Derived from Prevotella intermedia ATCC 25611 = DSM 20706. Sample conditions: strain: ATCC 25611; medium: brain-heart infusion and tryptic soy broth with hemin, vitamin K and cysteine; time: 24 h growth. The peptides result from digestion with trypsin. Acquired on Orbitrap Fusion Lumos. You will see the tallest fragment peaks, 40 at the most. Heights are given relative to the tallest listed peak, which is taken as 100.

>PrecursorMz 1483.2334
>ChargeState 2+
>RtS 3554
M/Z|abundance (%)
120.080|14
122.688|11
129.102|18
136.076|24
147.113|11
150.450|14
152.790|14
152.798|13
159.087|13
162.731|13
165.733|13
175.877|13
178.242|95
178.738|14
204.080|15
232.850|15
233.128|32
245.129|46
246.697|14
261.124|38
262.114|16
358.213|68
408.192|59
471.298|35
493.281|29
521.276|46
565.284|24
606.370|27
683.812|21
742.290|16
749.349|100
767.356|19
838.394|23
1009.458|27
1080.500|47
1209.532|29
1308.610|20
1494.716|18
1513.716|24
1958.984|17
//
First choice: YPFLLGNTTIYGLGFVEAGNAW[+15.9949]TETSK
Reliability: low
Measured neutral mass: 2964.452 Da
Explained peaks: 120.080 -> imm(F); 129.102 -> y1-H2O+; 136.076 -> imm(Y); 147.113 -> y1+; 233.128 -> a2+; 245.129 -> internal-PF; 261.124 -> b2+; 358.213 -> internal-PFL; 408.192 -> b3+; 471.298 -> internal-PFLL; 493.281 -> a4+; 521.276 -> b4+; 565.284 -> y5+; 749.349 -> y6-H2O+; 767.356 -> y6+; 838.394 -> y7+; 1009.458 -> y9+; 1080.500 -> y10+; 1209.532 -> y11+; 1308.610 -> y12+